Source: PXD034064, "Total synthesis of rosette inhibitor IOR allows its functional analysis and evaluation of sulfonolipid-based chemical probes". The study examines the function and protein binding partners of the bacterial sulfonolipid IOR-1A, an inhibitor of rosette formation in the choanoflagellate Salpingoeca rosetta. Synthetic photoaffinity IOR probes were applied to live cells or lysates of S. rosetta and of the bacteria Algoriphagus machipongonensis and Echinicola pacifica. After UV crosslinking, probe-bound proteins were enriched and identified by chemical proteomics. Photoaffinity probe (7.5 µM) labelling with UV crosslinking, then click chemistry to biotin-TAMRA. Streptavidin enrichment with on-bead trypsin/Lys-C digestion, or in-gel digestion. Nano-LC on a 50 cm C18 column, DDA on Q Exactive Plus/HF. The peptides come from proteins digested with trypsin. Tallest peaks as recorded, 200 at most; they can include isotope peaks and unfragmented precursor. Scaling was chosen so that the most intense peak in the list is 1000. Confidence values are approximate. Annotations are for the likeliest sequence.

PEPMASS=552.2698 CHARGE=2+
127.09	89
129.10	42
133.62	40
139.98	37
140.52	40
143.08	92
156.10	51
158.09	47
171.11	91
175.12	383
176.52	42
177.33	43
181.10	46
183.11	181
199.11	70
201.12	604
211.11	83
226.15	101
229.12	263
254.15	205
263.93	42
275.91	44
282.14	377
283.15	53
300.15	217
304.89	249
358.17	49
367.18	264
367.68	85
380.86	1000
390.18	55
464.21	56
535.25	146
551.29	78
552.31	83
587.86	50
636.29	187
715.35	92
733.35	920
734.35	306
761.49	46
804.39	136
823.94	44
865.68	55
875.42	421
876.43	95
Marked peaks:
175.12  y1
464.21  y4
535.25  y5
636.29  y6
733.35  y7
367.18  y7++
804.39  y8
875.42  y9
229.12  b2
300.15  b3
158.09  y1-NH3
358.17  y7-H2O++
211.11  b2-H2O
282.14  b3-H2O
201.12  a2
143.08  int(AA)
171.11  int(VA)
181.10  int(PT-H2O)
199.11  int(PT)
283.15  b3-H2O isotope
367.68  y7++ isotope
734.35  y7 isotope
876.43  y9 isotope
Sequence: EVAAPTASSDR
Estimated probability: 99%
Competing matches: none found
Modifications: none
Mass error: -0.4 ppm
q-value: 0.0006
Stretches of unproven order: E1-V2, S8-D10